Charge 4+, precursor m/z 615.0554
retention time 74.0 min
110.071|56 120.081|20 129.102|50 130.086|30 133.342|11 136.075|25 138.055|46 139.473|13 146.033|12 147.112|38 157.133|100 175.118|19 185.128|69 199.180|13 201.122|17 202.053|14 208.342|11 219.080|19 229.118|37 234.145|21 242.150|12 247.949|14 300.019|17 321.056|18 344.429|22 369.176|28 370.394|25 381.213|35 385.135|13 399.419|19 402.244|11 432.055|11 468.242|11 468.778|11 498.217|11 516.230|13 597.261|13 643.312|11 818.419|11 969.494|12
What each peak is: 147.112 is y1 +K | 234.145 is y2 +S | 381.213 is y3 +F | 643.312 is y5 +FD | 969.494 is y17++ | 185.128 is b2 +IA | 129.102 is y1-H2O | 130.086 is y1-NH3 | 157.133 is a2 | 201.122 is VT internal | 219.080 is AM[Oxidation] internal | 110.071 is Imm-H | 120.081 is Imm-F
ID: IAM[Oxidation]TSPAHVTGINRPHDFDFSK
How sure: high, 90%
Mods: oxidation on M3
Molecular formula: C108H165N31O33S
Precursor error: +0.7 ppm
Bonds covered: 6 of 21
Protein: Primer terminal protein (3, P03681)
Position in protein: 131-152
Stretches of unproven order: I1-A2, M3-S5, P6-D17, F18-D19

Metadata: A multicistronic plasmid carrying several genes relevant to a synthetic cell, forming a partial minimal genome, was expressed in the recombinant PURE cell-free system. Recorded for this sample: material: cell-free expression reaction (PURE system); time: 16 h at 37 °C; extract: tryptic digest. The enzyme used for digestion was trypsin. The peptides were measured on Q Exactive.